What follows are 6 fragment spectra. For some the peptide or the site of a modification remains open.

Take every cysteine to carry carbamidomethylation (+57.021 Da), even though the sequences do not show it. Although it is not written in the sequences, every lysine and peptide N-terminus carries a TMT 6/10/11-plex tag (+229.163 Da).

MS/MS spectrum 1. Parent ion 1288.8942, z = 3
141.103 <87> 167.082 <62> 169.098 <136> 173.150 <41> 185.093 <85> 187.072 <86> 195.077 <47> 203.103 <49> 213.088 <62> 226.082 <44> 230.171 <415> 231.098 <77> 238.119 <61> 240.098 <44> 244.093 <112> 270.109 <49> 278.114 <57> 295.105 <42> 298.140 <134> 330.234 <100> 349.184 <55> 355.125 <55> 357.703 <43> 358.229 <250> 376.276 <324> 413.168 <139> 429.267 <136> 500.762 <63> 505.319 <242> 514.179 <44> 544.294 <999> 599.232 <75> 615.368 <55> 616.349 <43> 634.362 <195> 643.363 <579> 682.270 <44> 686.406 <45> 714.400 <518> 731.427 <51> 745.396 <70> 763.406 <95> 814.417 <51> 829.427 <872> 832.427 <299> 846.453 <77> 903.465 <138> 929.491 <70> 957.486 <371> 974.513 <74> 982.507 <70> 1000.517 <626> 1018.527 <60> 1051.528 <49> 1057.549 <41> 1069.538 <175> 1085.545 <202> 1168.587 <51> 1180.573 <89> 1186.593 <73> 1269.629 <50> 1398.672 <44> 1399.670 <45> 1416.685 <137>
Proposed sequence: unknown
Observed mass: 3863.661 Da

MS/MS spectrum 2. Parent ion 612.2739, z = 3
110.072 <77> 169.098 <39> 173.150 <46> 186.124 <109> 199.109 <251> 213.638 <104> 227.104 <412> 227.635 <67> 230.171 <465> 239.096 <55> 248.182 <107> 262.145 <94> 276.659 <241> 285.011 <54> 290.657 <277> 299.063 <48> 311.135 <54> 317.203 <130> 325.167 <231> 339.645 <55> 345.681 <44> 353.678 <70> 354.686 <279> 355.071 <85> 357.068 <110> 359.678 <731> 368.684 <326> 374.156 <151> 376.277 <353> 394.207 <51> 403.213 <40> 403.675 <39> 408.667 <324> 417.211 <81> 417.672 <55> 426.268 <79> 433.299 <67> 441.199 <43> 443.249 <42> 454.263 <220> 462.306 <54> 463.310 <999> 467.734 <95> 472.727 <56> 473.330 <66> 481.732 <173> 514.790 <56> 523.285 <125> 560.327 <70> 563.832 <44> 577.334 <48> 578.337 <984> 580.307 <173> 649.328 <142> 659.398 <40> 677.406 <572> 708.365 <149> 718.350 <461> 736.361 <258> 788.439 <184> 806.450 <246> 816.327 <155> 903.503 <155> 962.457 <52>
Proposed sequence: SHS[+79.9663]GS[+79.9663]SPEVDSK (confidence 65%); alternatively SHS[+79.9663]GSS[+79.9663]PEVDSK (confidence 30%)
Positional isomers that this scan does not fully resolve.
Observed mass: 1833.800 Da
Annotated peaks for the leading candidate: 376.277 y1 | 463.310 y2 | 578.337 y3 | 677.406 y4 | 806.450 y5 | 903.503 y6 | 317.203 b1 | 454.263 b2 | 227.635 b2^2 | 311.135 b3^2 | 339.645 b4^2 | 560.327 y3-H2O | 659.398 y4-H2O | 788.439 y5-H2O | 443.249 y6-H2O^2 | 523.285 b3-H3PO4 | 262.145 b3-H3PO4^2 | 580.307 b4-H3PO4 | 290.657 b4-H3PO4^2 | 374.156 b5-H3PO4^2 | 417.672 b6-H3PO4^2 | 426.268 a2 | 199.109 int(PE-CO) | 227.104 int(PE) | 441.199 int(PEVD) | 110.072 H immonium | 230.171 tag ion

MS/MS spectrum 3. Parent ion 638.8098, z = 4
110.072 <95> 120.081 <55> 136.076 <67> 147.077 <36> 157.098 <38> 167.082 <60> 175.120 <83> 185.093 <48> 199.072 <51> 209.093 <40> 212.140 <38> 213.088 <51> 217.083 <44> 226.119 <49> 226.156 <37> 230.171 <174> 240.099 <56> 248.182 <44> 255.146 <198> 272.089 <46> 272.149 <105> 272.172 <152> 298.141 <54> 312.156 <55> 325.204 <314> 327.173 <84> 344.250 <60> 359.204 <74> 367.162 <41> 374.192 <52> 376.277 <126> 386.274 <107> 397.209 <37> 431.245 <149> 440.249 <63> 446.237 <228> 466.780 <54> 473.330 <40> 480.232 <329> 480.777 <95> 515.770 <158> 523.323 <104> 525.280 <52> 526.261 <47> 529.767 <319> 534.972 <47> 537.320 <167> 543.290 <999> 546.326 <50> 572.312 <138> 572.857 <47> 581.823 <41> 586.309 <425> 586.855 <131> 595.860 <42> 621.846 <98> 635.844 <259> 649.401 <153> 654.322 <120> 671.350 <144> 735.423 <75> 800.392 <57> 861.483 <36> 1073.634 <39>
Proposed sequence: RPPS[+79.9663]PDVIVLSDS[+79.9663]EQPSSPR (confidence 60%); alternatively RPPS[+79.9663]PDVIVLS[+79.9663]DSEQPSSPR (confidence 35%)
Positional isomers that this scan does not fully resolve.
Observed mass: 2551.210 Da
Annotated peaks for the leading candidate: 175.120 y1 | 272.172 y2 | 359.204 y3 | 446.237 y4 | 543.290 y5 | 272.149 y5^2 | 671.350 y6 | 800.392 y7 | 386.274 b1 | 374.192 b4^2 | 480.232 b6^2 | 529.767 b7^2 | 586.309 b8^2 | 635.844 b9^2 | 255.146 y2-NH3 | 525.280 y5-H2O | 526.261 y5-NH3 | 654.322 y6-NH3 | 327.173 y6-H2O^2 | 649.401 b4-H3PO4 | 325.204 b4-H3PO4^2 | 861.483 b6-H3PO4 | 431.245 b6-H3PO4^2 | 480.777 b7-H3PO4^2 | 1073.634 b8-H3PO4 | 537.320 b8-H3PO4^2 | 586.855 b9-H3PO4^2 | 157.098 int(PS-CO) | 167.082 int(PS-H2O) | 185.093 int(PS) | 213.088 int(PD) | 226.119 int(QP) | 312.156 int(PDV) | 230.171 tag ion

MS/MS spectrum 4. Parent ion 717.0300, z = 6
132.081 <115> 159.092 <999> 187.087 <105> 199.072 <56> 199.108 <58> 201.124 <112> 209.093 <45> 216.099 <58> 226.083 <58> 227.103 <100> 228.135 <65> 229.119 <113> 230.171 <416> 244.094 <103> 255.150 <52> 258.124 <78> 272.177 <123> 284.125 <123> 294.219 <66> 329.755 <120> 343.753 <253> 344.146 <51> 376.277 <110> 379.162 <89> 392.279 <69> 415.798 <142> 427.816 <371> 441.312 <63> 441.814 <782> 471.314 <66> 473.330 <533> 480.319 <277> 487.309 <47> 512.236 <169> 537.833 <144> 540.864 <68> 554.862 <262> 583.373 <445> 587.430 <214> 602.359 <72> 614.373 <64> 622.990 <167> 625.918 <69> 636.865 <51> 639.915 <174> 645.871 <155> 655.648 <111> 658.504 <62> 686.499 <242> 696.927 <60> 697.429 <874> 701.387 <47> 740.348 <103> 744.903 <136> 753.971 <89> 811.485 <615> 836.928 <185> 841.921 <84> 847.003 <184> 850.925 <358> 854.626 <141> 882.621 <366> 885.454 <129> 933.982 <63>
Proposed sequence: KVPVPEGLDLDAWINEPPS[+79.9663]DSES[+79.9663]EDEKPK (confidence 60%); alternatively KVPVPEGLDLDAWINEPPS[+79.9663]DS[+79.9663]ESEDEKPK (confidence 30%); alternatively KVPVPEGLDLDAWINEPPSDS[+79.9663]ES[+79.9663]EDEKPK (confidence 10%)
Positional isomers that this scan does not fully resolve.
Observed mass: 4296.136 Da
Annotated peaks for the leading candidate: 376.277 y1 | 473.330 y2 | 415.798 y3^2 | 480.319 y4^2 | 537.833 y5^2 | 602.359 y6^2 | 587.430 b1 | 294.219 b1^2 | 686.499 b2 | 343.753 b2^2 | 392.279 b3^2 | 882.621 b4 | 441.814 b4^2 | 554.862 b6^2 | 583.373 b7^2 | 639.915 b8^2 | 697.429 b9^2 | 753.971 b10^2 | 811.485 b11^2 | 847.003 b12^2 | 471.314 y4-H2O^2 | 636.865 y7-H3PO4^2 | 701.387 y8-H3PO4^2 | 744.903 y9-H3PO4^2 | 658.504 a2 | 854.626 a4 | 199.108 int(PE-CO) | 201.124 int(LD-CO) | 209.093 int(PE-H2O) | 216.099 int(NE-CO) | 226.083 int(NE-H2O) | 227.103 int(PE) | 228.135 int(IN) | 229.119 int(LD) | 244.094 int(NE) | 258.124 int(AW) | 284.125 int(PEG) | 344.146 int(DLD) | 487.309 int(EK) | 512.236 int(PEGLD) | 159.092 W immonium | 230.171 tag ion

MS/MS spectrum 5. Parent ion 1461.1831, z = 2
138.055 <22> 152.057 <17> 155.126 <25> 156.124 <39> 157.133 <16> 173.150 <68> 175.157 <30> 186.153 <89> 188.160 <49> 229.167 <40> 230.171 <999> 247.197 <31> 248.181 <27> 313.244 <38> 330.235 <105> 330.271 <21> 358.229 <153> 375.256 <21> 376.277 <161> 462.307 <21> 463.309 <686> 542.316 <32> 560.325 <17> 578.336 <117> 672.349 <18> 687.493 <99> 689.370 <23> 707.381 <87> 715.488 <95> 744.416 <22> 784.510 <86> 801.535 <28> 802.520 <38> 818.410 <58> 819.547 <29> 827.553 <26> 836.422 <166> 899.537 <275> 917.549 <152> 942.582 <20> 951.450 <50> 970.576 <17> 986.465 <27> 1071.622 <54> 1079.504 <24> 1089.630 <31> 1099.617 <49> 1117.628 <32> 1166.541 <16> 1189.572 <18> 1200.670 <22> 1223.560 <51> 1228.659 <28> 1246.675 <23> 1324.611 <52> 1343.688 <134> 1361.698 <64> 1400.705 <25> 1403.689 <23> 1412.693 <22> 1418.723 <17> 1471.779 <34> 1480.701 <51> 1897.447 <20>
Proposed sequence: QKS[+79.9663]DAEEDGVTGSQDEEDSK (confidence 85%); alternatively QKSDAEEDGVT[+79.9663]GSQDEEDSK (confidence 10%)
Positional isomers that this scan does not fully resolve.
Calculated mass: 2920.3431 Da
Observed mass: 2920.352 Da
Annotated peaks for the leading candidate: 376.277 y1 | 463.309 y2 | 578.336 y3 | 707.381 y4 | 836.422 y5 | 951.450 y6 | 1079.504 y7 | 1166.541 y8 | 1223.560 y9 | 1324.611 y10 | 1480.701 y12 | 358.229 b1 | 715.488 b2 | 560.325 y3-H2O | 689.370 y4-H2O | 818.410 y5-H2O | 784.510 b3-H3PO4 | 899.537 b4-H3PO4 | 970.576 b5-H3PO4 | 1099.617 b6-H3PO4 | 1228.659 b7-H3PO4 | 1343.688 b8-H3PO4 | 1400.705 b9-H3PO4 | 330.235 a1 | 687.493 a2 | 230.171 tag ion

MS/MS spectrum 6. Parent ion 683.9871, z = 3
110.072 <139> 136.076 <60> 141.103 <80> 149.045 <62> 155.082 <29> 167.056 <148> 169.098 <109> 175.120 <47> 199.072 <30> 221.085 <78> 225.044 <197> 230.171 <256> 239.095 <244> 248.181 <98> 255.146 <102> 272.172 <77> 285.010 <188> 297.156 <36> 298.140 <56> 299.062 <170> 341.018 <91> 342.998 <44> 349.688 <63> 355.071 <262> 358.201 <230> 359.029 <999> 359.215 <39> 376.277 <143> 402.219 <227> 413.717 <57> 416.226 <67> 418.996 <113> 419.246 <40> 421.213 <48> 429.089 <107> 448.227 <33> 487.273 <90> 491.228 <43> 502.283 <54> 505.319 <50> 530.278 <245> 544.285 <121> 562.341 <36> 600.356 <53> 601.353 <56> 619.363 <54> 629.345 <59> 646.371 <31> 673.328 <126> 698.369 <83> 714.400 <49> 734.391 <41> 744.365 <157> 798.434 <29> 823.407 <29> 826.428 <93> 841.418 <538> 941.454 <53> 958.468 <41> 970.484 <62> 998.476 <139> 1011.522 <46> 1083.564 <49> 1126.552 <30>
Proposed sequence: GDQVS[+79.9663]QN[+0.9840]GLPAEQGSPR (confidence 99%)
Calculated mass: 2048.9367 Da
Observed mass: 2048.939 Da
Annotated peaks: 175.120 y1 | 272.172 y2 | 416.226 y4 | 544.285 y5 | 673.328 y6 | 744.365 y7 | 841.418 y8 | 421.213 y8^2 | 1011.522 y10 | 1126.552 y11 | 402.219 b2 | 530.278 b3 | 629.345 b4 | 255.146 y2-NH3 | 823.407 y8-H2O | 698.369 b5-H3PO4 | 826.428 b6-H3PO4 | 941.454 b7-H3PO4 | 998.476 b8-H3PO4 | 502.283 a3 | 601.353 a4 | 298.140 int(PAE) | 230.171 tag ion

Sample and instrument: Material from Mus musculus was analysed.